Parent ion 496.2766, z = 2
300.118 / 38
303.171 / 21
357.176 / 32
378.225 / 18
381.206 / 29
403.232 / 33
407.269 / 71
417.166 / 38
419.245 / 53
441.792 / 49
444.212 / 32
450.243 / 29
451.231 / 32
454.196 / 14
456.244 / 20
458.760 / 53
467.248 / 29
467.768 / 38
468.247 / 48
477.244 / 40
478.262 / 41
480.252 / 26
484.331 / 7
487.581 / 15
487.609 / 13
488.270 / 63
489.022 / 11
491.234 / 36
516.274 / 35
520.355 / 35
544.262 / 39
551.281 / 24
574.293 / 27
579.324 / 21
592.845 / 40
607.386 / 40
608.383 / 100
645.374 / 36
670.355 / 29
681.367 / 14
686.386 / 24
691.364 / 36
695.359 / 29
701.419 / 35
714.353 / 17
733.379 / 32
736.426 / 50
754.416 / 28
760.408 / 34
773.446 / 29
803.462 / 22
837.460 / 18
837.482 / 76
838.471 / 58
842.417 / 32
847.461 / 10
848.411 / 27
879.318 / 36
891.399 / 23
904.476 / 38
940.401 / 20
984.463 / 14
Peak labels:
407.269 y3 +FIK
520.355 y4 +L
607.386 y5 +S
736.426 y6 +E
837.482 y7 +T
419.245 y7(2+)
467.768 y8(2+) +P
458.760 y8-H2O(2+)
454.196 b5-H2O
714.353 b7-H2O
Best match: GPTESLFIK, 99%
Modifications: none; Mass error: +0.1 ppm; Backbone bonds with an ion: 6 of 8; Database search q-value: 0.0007; Protein's organism: Flavobacterium johnsoniae; Order taken from the database: F7-K9

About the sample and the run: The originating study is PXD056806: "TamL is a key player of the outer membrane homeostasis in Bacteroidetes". Derived from Flavobacterium johnsoniae. Digestion was done with trypsin. The instrument was timsTOF Pro.